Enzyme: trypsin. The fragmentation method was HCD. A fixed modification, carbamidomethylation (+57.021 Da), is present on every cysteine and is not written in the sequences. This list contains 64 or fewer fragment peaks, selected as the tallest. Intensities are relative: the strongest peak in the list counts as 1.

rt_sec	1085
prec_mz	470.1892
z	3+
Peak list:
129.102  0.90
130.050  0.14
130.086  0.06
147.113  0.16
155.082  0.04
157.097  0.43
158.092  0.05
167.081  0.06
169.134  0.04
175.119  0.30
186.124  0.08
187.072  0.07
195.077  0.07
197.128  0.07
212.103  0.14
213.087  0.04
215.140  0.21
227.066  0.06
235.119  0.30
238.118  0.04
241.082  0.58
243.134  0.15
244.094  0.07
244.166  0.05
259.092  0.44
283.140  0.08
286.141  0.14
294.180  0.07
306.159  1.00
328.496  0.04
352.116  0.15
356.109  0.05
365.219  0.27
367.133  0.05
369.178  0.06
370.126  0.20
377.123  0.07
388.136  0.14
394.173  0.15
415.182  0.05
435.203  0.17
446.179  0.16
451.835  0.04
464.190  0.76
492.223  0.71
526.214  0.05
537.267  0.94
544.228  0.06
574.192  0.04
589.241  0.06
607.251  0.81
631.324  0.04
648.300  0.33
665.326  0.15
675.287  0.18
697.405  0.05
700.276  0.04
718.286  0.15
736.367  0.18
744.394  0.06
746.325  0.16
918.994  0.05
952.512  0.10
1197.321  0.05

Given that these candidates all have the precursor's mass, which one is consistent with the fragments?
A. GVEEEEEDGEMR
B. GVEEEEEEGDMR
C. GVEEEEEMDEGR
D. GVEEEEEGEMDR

A: GVEEEEEDGEMR.

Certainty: high, 99%
Fragment matches: 175.12 = y1; 306.16 = y2; 435.20 = y3; 492.22 = y4; 607.25 = y5; 157.10 = b2; 286.14 = b3; 415.18 = b4; 544.23 = b5; 158.09 = y1-NH3; 589.24 = y5-H2O; 718.29 = y6-H2O; 526.21 = b5-H2O; 129.10 = a2; 464.19 = precursor-H2O+++; 187.07 = internal GE; 241.08 = internal EE-H2O; 259.09 = internal EE; 370.13 = internal EEE-H2O; 388.14 = internal EEE
Looks chimeric with: PHNDPNAQGDAFK (3+, m/z 470.88): 147.11 = y1; 235.12 = b2; 294.18 = y2; 365.22 = y3; 537.27 = y5; 665.33 = y6; 675.29 = b6; 736.37 = y7; 746.33 = b7